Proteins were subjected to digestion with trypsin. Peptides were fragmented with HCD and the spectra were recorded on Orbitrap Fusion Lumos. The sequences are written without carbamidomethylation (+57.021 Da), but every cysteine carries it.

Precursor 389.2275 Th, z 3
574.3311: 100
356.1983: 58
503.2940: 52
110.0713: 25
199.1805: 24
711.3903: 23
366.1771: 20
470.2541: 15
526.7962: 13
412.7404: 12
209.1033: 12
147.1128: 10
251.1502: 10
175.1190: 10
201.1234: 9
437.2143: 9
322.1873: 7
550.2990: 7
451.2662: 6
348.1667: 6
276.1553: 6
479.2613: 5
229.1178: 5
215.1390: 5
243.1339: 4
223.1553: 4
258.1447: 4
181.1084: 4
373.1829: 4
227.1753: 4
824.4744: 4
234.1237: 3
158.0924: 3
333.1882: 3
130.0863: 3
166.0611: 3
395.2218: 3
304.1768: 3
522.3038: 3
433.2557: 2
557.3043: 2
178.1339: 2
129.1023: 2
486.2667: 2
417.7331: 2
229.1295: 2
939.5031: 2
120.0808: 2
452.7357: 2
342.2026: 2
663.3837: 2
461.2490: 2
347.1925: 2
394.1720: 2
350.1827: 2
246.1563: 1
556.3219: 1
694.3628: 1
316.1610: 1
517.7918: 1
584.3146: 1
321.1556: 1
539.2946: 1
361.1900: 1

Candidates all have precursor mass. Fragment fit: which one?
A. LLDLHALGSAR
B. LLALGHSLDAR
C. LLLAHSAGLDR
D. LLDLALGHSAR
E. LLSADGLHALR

Candidate A. Matched b and y ions per candidate: 15 for A, 7 for B, 5 for C, 12 for D and 5 for E.

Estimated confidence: 99%
Identified fragments: 110.0713 imm. H; 158.0924 y(1)-NH3; 175.1190 y(1); 181.1084 int. HA-CO; 199.1805 a(2); 201.1234 int. LD-CO; 209.1033 int. HA; 223.1553 int. LH-CO; 227.1753 b(2); 229.1178 int. LD; 229.1295 y(2)-NH3; 246.1563 y(2); 251.1502 int. LH; 258.1447 int. LGS; 316.1610 y(3)-NH3; 322.1873 int. LHA; 333.1882 y(3); 342.2026 b(3); 347.1925 y(7)-H2O(2+); 356.1983 y(7)(2+); 366.1771 int. DLH; 373.1829 y(4)-NH3; 412.7404 y(8)(2+); 437.2143 int. DLHA; 461.2490 y(9)-H2O(2+); 470.2541 y(9)(2+); 479.2613 int. LDLH; 486.2667 y(5)-NH3; 503.2940 y(5); 517.7918 y(10)-H2O(2+); 526.7962 y(10)(2+); 556.3219 y(6)-H2O; 557.3043 y(6)-NH3; 574.3311 y(6); 663.3837 b(6); 694.3628 y(7)-NH3; 711.3903 y(7); 824.4744 y(8); 939.5031 y(9)